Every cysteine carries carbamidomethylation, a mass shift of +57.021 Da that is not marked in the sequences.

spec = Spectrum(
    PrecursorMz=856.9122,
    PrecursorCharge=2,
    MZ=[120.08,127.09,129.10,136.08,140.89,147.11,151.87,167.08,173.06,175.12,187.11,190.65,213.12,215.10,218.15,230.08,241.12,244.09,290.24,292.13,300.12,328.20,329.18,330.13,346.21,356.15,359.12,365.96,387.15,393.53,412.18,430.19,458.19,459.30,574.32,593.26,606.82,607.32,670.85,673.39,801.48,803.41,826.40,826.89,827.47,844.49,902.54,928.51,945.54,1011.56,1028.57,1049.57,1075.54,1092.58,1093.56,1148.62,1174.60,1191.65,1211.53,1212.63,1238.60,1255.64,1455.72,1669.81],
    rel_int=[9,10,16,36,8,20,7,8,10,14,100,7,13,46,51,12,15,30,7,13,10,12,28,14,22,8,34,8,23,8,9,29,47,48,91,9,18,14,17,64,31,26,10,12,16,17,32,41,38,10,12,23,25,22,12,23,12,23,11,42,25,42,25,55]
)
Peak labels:
147.11 → y1 +K
218.15 → y2 +A
346.21 → y3 +Q
459.30 → y4 +L
574.32 → y5 +D
673.39 → y6 +V
844.49 → y7 +K[Carbamyl]
945.54 → y8 +T
1092.58 → y9 +M[Oxidation]
1255.64 → y10 +Y
215.10 → b2 +DV
330.13 → b3 +D
387.15 → b4 +G
458.19 → b5 +A
129.10 → y1-H2O
328.20 → y3-H2O
329.18 → y3-NH3
827.47 → y7-NH3
928.51 → y8-NH3
1028.57 → y9-CH4SO
1075.54 → y9-NH3
1191.65 → y10-CH4SO
1238.60 → y10-NH3
187.11 → a2
430.19 → a5
173.06 → internal DG
244.09 → internal DGA
292.13 → internal GAY
136.08 → immonium Y
Top candidate: DVDGAYM[Oxidation]TK[Carbamyl]VDLQAK (confidence 0.90)
PTMs: oxidation on M7 and carbamylation on K9 | Chemical formula: C72H117N19O27S | Calculated mass: 1711.8087 Da | Precursor error: +0.7 ppm | Cleavages seen: 13 of 14 | Protein: Keratin, type II cytoskeletal 1 (KRT1, P04264) | Measured neutral mass: 1711.810 Da | Order not shown by the fragments: D1-V2

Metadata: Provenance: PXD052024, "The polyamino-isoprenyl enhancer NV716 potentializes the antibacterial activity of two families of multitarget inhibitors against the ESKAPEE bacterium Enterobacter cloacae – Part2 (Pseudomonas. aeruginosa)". Sample origin: Pseudomonas aeruginosa BWHPSA046. Recorded for this sample: strain: PAO1; material: total cell lysate; extract: streptavidin enrichment of desthiobiotin-clicked proteins. Cleaved with trypsin. The instrument in this experiment was Q Exactive Plus. Multiply charged fragments may be listed at their singly charged m/z, since the data were charge-deconvoluted.